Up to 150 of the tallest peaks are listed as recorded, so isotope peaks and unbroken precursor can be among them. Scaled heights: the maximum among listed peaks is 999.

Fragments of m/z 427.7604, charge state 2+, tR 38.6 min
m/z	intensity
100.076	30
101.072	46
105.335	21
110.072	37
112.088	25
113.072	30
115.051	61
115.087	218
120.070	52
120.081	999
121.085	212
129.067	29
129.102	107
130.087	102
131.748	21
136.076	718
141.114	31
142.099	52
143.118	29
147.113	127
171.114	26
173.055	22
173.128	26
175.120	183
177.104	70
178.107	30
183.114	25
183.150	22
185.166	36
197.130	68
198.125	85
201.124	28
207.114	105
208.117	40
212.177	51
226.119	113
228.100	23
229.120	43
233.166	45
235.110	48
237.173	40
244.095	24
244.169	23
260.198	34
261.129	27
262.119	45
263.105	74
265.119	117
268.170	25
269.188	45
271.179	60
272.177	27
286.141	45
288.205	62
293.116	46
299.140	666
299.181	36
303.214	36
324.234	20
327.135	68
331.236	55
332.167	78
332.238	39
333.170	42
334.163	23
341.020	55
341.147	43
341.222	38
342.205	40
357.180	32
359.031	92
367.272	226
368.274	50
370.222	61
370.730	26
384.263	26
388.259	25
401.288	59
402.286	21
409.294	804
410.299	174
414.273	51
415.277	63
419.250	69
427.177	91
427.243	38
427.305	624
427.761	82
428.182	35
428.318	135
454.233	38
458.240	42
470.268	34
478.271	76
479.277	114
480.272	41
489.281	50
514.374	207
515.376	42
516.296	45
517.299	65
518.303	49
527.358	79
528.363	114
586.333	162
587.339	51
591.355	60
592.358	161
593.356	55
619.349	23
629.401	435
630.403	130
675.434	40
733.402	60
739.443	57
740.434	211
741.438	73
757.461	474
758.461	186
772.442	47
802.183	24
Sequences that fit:
- PQDILLR, probability 99%
Modified residues: none; Formula: C38H67N11O11; Theoretical neutral mass: 853.5022 Da; Mass error: +4.8 ppm; Intensity explained: 23%; Backbone bonds with an ion: 6 of 6; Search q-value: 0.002; Protein match: NADH-cytochrome b5 reductase 2 (MCR1, P36060); Residues: 200-206; Species: Saccharomyces cerevisiae
Fragment matches: y6 (757.461); y5 (629.401); y6-NH3 (740.434); y4 (514.374); y6 M+1 (758.461); y1 (175.120); y5 M+1 (630.403); b2 (226.119); a2 (198.125); prec++ (427.761); y6-NH3 M+1 (741.438); prec-NH3++ (419.250); y2 (288.205); y2-NH3 (271.179); y3 (401.288); y6-H2O (739.443); imm(Q) (101.072); b3 (341.147); y4 M+1 (515.376); int. DIL (342.205); b4 (454.233); int. QDI (357.180); y3-NH3 (384.263); imm(R-NH3) (112.088)

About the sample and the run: The sample material stems from Saccharomyces cerevisiae. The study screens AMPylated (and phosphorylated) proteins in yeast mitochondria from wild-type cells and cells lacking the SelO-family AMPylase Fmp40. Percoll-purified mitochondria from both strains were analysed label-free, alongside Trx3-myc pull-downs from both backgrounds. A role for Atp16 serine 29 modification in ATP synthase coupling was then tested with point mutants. Conditions of this sample: material: mitochondria; genotype: wild type; method: Orbitrap Exploris 480, DDA positive mode. Protease: trypsin. Precursors were fragmented using HCD.